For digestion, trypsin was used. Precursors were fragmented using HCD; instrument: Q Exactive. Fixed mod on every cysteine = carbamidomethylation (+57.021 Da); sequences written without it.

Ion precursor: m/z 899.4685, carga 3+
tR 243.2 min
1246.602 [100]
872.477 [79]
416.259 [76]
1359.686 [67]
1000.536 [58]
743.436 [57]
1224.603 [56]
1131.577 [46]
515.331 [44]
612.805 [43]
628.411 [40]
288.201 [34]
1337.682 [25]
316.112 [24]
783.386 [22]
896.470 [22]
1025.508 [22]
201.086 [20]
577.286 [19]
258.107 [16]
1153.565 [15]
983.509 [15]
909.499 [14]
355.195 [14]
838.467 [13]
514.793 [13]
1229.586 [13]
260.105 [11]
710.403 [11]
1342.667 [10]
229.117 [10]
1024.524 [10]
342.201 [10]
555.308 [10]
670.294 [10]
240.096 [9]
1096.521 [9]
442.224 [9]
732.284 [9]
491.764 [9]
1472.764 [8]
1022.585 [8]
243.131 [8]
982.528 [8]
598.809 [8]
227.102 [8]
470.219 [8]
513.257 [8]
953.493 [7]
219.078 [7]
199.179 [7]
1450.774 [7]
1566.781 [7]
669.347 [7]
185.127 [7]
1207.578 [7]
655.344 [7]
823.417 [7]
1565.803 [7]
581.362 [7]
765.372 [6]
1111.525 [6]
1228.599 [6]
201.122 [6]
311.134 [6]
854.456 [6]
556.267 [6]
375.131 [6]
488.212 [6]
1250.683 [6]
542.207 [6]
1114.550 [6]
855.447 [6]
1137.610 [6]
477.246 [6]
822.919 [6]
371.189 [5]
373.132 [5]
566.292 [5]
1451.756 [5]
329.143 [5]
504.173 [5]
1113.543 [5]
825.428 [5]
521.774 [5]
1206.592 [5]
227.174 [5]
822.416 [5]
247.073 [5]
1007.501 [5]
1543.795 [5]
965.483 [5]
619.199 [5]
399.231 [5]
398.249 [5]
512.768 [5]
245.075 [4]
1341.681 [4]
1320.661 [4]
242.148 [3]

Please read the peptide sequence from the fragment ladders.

Taking the precursor at m/z 899.4685 with its charge of 3+, we get a neutral mass of 2695.384 Da.

y series from the C-terminal end, starting value H2O + H+ (19.018):
y2 288.201: +269.183 = perhaps L/I + R (order unknown)
y3 416.259: +128.058 = Q
y4 515.331: +99.072 = V
y5 628.411: +113.080 = L/I
y6 743.436: +115.025 = D
y7 872.477: +129.041 = E
y8 1000.536: +128.059 = Q
y9 1131.577: +131.041 = M
y10 1246.602: +115.025 = D
y11 1359.686: +113.084 = L/I
y12 1472.764: +113.078 = L/I
y13 1543.795: +71.031 = A
What is left from the last y ion to MH+: 1152.60 = a gap (residues unknown)

Reading from the N-terminal end, the b series starts at a proton (1.007):
b2 201.086: +200.079 = perhaps A + E (order unknown)
b3 316.112: +115.026 = D
b5 542.207: +226.095 = perhaps E + P (order unknown)
b6 670.294: +128.087 = K
b7 783.386: +113.092 = L/I
b8 896.470: +113.084 = L/I
b9 1025.508: +129.038 = E
b10 1153.565: +128.057 = Q
b11 1224.603: +71.038 = A
b12 1337.682: +113.079 = L/I
b13 1450.774: +113.092 = L/I
b14 1565.803: +115.029 = D

What the steps support is <200.079>D<226.095>KLLEQALLDMQEDLVQ<269.183>; they leave the rest open. Any L could be I.

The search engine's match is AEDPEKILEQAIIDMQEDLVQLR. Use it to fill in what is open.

AE accounts for the 200.079 gap (calc. 200.080).
PE accounts for the 226.095 gap (calc. 226.095).
LR accounts for the 269.183 gap (calc. 269.185).
Total: 2695.374 Da calculated, 2695.384 Da from the precursor.

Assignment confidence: 99%
Fragment ions: {"288.201": "y2", "416.259": "y3", "515.331": "y4", "628.411": "y5", "743.436": "y6", "872.477": "y7", "1000.536": "y8", "1131.577": "y9", "566.292": "y9^2", "1246.602": "y10", "1359.686": "y11", "1472.764": "y12", "1543.795": "y13", "201.086": "b2", "316.112": "b3", "542.207": "b5", "670.294": "b6", "783.386": "b7", "896.470": "b8", "1025.508": "b9", "513.257": "b9^2", "1153.565": "b10", "577.286": "b10^2", "1224.603": "b11", "612.805": "b11^2", "1337.682": "b12", "669.347": "b12^2", "1450.774": "b13", "1565.803": "b14", "398.249": "y3-H2O", "399.231": "y3-NH3", "855.447": "y7-NH3", "982.528": "y8-H2O", "983.509": "y8-NH3", "491.764": "y8-H2O^2", "1114.550": "y9-NH3", "1228.599": "y10-H2O", "1229.586": "y10-NH3", "1341.681": "y11-H2O", "1342.667": "y11-NH3", "765.372": "b7-H2O", "1007.501": "b9-H2O", "1206.592": "b11-H2O", "1207.578": "b11-NH3", "1320.661": "b12-NH3", "185.127": "internal AI", "199.179": "internal IL-CO", "201.122": "internal ID-CO", "219.078": "internal DM-CO", "227.102": "internal PE", "227.174": "internal IL", "229.117": "internal ID", "240.096": "internal EQ-H2O", "242.148": "internal QL", "243.131": "internal LE", "245.075": "internal ED", "247.073": "internal DM", "258.107": "internal EQ", "260.105": "internal MQ", "311.134": "internal EQA-H2O", "329.143": "internal EQA", "342.201": "internal IID", "355.195": "internal PEK", "371.189": "internal LEQ", "373.132": "internal QED", "375.131": "internal DMQ", "442.224": "internal LEQA", "470.219": "internal DPEK", "488.212": "internal IDMQ", "504.173": "internal DMQE", "581.362": "internal PEKIL", "710.403": "internal PEKILE"}